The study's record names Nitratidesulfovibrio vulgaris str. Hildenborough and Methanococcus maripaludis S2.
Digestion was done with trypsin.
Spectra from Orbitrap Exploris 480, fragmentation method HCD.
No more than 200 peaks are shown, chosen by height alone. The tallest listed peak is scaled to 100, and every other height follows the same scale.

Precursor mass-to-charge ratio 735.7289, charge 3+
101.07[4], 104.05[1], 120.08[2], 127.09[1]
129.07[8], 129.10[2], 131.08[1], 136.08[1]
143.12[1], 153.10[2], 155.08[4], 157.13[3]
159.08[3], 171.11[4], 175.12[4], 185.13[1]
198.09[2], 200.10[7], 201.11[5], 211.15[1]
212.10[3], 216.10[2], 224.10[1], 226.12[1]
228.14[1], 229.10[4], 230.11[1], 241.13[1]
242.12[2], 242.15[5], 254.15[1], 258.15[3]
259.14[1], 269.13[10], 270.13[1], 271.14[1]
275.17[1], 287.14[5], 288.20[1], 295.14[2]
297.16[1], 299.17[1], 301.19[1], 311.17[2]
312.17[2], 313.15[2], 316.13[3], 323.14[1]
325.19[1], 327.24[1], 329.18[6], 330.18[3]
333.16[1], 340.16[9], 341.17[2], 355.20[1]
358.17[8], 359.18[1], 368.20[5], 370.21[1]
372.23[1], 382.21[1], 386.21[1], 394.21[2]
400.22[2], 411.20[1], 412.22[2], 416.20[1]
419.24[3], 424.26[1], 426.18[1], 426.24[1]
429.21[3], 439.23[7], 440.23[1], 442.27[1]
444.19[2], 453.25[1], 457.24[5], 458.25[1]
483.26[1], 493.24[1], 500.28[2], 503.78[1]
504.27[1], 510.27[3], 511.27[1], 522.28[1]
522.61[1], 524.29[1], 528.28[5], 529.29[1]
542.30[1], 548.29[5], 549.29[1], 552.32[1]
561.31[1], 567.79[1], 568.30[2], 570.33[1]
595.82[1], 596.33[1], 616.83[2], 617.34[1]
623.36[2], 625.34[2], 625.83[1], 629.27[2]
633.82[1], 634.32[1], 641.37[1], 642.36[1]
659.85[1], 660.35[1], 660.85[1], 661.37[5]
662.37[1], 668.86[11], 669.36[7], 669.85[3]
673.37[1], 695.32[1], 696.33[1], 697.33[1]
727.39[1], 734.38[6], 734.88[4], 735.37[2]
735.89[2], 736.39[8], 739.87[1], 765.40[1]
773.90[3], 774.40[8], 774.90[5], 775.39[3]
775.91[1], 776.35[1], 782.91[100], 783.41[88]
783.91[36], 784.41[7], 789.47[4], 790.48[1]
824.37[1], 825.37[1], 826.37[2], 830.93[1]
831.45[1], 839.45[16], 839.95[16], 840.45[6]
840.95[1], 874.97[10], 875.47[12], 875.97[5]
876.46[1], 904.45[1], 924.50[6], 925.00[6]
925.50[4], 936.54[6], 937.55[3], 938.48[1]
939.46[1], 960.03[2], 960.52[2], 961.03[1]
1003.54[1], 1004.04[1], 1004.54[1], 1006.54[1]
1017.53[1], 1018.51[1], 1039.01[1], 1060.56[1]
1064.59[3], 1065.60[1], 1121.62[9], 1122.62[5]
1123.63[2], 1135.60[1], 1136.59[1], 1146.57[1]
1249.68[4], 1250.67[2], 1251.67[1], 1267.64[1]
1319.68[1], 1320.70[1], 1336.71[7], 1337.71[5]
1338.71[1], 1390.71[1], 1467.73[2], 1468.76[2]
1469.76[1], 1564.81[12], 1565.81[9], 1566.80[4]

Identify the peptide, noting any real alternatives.
GAASAVAIPMSQGQFKIEMIR (almost certain)

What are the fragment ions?
y13++: 782.91
y13++ isotope: 783.41
y13++ 2nd isotope: 783.91
y14++: 839.45
y14++ isotope: 839.95
y15++ isotope: 875.47
y13+: 1564.81
y11++: 668.86
b4-H2O+: 269.13
y15++: 874.97
y13+ isotope: 1565.81
b5-H2O+: 340.16
y9+: 1121.62
y13-NH3++: 774.40
b5+: 358.17
b2+: 129.07
y18+++: 669.36
b3+: 200.10
b6-H2O+: 439.23
y11+: 1336.71
y13++ 3rd isotope: 784.41
y16++ isotope: 925.00
int ASAV: 329.18
y14++ 2nd isotope: 840.45
y16++: 924.50
y7+: 936.54
y15++ 2nd isotope: 875.97
b7+: 528.28
y13-NH3++ isotope: 774.90
b4+: 287.14
int AVA: 242.15
y9+ isotope: 1122.62
y5+: 661.37
b6+: 457.24
y11+ isotope: 1337.71
int PM-CO: 201.11
y4+: 548.29
y1+: 175.12
y13+ 2nd isotope: 1566.80
y16++ 2nd isotope: 925.50
int AV: 171.11
y6+: 789.47
a2+: 101.07
y10+: 1249.68
int PM: 229.10
y3+: 419.24
int AI-CO: 157.13
b7-H2O+: 510.27
int SAV: 258.15
y13-H2O++: 773.90
a5+: 330.18
int AS: 159.08
int AAS-H2O: 212.10
int PMS: 316.13
y13-NH3++ 2nd isotope: 775.39
y8+: 1064.59
y7+ isotope: 937.55
y17++ isotope: 960.52
y10+ isotope: 1250.67
imm F: 120.08
y17++: 960.03
int PMSQ: 444.19
y10++: 625.34
a7+: 500.28
b8-H2O+: 623.36
y10-NH3++: 616.83
int PMSQGQ: 629.27
y9+ 2nd isotope: 1123.63
int SQ: 216.10
int SQ-H2O: 198.09
imm M: 104.05
int AV-CO: 143.12
y6+ isotope: 790.48
int AAS: 230.11
y11+ 2nd isotope: 1338.71
y14-NH3++: 830.93
y15++ 3rd isotope: 876.46
a4+: 259.14
y8-NH3++: 524.29
b4-H2O+ isotope: 270.13
b6-H2O+ isotope: 440.23
y14++ 3rd isotope: 840.95
y8+ isotope: 1065.60
int AI: 185.13
b5+ isotope: 359.18
b6+ isotope: 458.25
y18++: 1003.54
y4+ isotope: 549.29
y5+ isotope: 662.37
y18++ isotope: 1004.04
y9++: 561.31
b7-H2O+ isotope: 511.27
int AS-CO: 131.08
b11-H2O+: 938.48
y2+: 288.20
y17++ 2nd isotope: 961.03
y10-NH3++ isotope: 617.34
y11-H2O++: 659.85
int IP: 211.15
y10+ 2nd isotope: 1251.67
y11-NH3+: 1319.68
y18++ 2nd isotope: 1004.54
Further peaks fit a co-eluting peptide: KLDRITYDEMLEMASMGAK (3+, m/z 734.70): y3+ 275.17, y5+ 493.24, y7+ 695.32, y8+ 824.37